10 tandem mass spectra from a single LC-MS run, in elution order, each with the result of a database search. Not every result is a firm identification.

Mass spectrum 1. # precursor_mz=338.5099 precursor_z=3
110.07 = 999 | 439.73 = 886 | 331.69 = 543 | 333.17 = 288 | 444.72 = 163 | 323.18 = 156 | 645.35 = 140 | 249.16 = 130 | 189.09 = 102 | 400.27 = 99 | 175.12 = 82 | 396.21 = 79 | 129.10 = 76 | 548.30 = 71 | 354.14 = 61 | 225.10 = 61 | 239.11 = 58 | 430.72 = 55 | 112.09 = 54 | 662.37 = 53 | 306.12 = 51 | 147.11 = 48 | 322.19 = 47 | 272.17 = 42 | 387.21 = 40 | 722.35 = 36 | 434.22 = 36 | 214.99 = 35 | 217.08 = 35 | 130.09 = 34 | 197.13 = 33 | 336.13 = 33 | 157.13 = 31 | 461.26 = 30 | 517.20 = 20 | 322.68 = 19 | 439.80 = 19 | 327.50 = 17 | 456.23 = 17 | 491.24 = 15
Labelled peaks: none
Proposed sequence: unknown
Measured neutral mass: 1012.508 Da

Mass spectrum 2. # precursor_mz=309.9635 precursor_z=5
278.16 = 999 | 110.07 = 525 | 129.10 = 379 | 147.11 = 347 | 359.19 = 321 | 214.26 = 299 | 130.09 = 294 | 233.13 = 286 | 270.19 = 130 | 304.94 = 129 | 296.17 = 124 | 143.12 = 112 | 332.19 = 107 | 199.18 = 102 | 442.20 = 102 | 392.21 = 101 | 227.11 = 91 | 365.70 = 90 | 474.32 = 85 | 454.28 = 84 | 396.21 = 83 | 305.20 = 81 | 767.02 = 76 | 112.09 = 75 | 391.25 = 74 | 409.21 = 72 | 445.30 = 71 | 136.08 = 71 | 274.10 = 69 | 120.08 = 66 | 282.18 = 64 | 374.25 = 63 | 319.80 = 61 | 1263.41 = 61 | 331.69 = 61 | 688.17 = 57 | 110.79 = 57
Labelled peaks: none
Proposed sequence: none found
Measured neutral mass: 1544.781 Da

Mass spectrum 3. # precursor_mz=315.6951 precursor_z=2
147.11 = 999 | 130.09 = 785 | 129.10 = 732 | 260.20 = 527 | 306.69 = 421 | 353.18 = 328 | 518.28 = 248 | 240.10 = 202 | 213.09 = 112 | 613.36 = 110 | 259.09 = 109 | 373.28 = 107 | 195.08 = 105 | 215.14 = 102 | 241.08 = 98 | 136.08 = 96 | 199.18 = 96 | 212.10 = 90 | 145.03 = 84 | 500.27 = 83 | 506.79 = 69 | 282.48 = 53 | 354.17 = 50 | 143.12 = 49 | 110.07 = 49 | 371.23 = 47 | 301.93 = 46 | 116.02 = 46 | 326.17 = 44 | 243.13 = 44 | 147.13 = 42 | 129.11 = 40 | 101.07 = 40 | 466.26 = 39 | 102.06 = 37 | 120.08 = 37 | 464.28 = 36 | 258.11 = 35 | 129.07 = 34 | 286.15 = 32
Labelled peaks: none
Proposed sequence: unassigned
Measured neutral mass: 629.376 Da

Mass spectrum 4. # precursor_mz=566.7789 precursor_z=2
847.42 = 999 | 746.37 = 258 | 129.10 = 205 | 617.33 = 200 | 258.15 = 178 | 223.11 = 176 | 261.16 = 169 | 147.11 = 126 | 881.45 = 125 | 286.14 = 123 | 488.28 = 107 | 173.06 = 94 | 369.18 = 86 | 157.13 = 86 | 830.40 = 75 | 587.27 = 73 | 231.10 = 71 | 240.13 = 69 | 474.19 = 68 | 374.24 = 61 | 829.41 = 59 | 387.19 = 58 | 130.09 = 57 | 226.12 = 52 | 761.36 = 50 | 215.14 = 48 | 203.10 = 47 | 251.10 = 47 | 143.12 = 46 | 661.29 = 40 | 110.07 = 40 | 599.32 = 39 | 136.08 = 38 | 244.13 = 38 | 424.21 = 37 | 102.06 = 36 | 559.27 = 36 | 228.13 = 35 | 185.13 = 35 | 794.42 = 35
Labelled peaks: 147.11 [y1], 746.37 [y7], 258.15 [b2], 387.19 [b3], 587.27 [b5], 129.10 [y1-H2O], 130.09 [y1-NH3], 240.13 [b2-H2O], 369.18 [b3-H2O], 559.27 [a5], 102.06 [imm E]
Proposed sequence: KEEAEAEAQK (70%); none of these (30%)
Measured neutral mass: 1131.543 Da

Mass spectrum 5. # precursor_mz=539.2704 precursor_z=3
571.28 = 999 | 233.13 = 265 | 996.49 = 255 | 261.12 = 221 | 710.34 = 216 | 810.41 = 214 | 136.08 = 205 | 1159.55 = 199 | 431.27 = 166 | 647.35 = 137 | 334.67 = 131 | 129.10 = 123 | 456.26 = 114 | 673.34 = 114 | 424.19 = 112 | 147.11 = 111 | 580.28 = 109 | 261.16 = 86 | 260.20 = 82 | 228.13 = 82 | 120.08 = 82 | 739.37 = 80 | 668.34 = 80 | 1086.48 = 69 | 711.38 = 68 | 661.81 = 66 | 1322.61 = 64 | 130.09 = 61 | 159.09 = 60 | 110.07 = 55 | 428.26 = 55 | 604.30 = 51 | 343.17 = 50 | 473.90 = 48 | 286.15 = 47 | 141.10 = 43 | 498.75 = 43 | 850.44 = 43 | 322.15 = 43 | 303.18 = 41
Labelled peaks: none
Proposed sequence: not identified
Measured neutral mass: 1614.789 Da
Part of the spectrum fits: REGIDPAPYYWYTDQRK/4 at m/z 540.27, with 147.11 [y1], 286.15 [b2], 343.17 [b3], 431.27 [y3], 456.26 [b4], 571.28 [b5], 647.35 [y5], 668.34 [b6], 739.37 [b7], 810.41 [y6], 996.49 [y7], 1159.55 [y8], 1322.61 [y9]

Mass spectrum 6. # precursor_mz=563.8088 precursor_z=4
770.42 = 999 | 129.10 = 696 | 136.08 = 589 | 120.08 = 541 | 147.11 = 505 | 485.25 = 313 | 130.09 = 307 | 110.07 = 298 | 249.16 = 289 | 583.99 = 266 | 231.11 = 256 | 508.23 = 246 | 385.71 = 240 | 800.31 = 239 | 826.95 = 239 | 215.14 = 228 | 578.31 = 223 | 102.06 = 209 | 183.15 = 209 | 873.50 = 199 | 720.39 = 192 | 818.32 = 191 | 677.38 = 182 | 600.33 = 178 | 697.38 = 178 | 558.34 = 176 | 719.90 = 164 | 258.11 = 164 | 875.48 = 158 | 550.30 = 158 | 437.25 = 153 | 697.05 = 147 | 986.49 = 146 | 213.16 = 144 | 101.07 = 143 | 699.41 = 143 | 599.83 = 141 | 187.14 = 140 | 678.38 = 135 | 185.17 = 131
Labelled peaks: 147.11 [y1], 719.90 [y12++], 770.42 [y13++], 826.95 [y14++], 875.48 [y15++], 583.99 [y15+++], 129.10 [y1-H2O], 130.09 [y1-NH3], 600.33 [y5-NH3], 485.25 [b5-H2O], 101.07 [a1], 185.17 [internal LV-CO], 187.14 [internal LT-CO], 213.16 [internal LV], 215.14 [internal LT], 258.11 [internal QE], 102.06 [imm E], 110.07 [imm H], 120.08 [imm F]
Proposed sequence: QFGVAPLTIARHTDQEELVK (90%)
Calculated mass: 2251.1961 Da | Precursor mass error: +4.4 ppm | Cleavages seen: 5 of 19 | Protein: Collagen alpha-3(VI) chain (Col6a3, E9PWQ3) | Measured neutral mass: 2251.206 Da

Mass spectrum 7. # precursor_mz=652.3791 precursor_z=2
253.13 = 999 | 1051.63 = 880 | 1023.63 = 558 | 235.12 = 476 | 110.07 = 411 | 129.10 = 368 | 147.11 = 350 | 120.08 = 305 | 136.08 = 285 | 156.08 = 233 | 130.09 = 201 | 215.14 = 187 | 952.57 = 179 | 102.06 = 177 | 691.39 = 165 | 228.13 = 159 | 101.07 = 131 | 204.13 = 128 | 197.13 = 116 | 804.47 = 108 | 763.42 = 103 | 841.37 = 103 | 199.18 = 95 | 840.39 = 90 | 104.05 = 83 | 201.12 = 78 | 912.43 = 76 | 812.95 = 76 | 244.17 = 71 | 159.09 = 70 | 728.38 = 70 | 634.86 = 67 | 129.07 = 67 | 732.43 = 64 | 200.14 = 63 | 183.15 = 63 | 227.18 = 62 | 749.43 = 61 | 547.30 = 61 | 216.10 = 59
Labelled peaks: none
Proposed sequence: not identified
Measured neutral mass: 1302.744 Da

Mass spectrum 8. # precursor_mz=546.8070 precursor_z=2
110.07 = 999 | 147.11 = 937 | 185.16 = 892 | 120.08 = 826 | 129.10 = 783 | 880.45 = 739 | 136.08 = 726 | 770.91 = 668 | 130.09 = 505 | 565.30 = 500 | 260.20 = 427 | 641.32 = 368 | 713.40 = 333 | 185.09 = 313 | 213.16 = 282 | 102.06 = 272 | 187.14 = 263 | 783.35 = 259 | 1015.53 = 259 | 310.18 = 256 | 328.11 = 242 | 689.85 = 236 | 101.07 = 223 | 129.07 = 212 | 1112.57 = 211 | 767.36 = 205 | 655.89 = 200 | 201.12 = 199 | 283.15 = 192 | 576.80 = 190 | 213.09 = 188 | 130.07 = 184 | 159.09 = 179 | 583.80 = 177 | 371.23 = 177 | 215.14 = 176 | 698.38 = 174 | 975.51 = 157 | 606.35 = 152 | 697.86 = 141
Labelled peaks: none
Proposed sequence: none found
Measured neutral mass: 1091.599 Da

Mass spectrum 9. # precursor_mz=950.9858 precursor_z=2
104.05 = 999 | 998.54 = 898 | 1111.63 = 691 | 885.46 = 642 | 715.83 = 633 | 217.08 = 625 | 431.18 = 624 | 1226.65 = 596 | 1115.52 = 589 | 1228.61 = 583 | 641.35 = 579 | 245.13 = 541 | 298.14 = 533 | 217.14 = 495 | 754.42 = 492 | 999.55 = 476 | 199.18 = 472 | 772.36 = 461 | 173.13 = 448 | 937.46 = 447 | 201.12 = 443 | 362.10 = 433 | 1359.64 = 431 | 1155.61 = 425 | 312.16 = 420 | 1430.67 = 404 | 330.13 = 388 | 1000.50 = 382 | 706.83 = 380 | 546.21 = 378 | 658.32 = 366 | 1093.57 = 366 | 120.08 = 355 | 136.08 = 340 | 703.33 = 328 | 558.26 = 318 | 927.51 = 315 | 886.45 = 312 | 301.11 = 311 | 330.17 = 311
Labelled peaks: none
Proposed sequence: not identified
Measured neutral mass: 1899.957 Da

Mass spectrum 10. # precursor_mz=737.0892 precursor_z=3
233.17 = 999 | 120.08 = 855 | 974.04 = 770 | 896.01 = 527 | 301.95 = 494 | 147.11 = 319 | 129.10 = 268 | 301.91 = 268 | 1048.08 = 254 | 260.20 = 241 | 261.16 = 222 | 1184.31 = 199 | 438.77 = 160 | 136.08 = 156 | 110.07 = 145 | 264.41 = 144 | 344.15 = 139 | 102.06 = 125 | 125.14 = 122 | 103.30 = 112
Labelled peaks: none
Proposed sequence: unknown
Measured neutral mass: 2208.246 Da

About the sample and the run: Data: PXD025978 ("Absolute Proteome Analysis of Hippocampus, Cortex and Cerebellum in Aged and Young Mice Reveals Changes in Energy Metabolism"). Organism of origin: Mus musculus. The sample: strain: C57BL/10J; extract: SDS lysate, MED FASP LysC and trypsin digest. Proteolytic enzyme: trypsin. Run on Q Exactive HF, fragmented with HCD.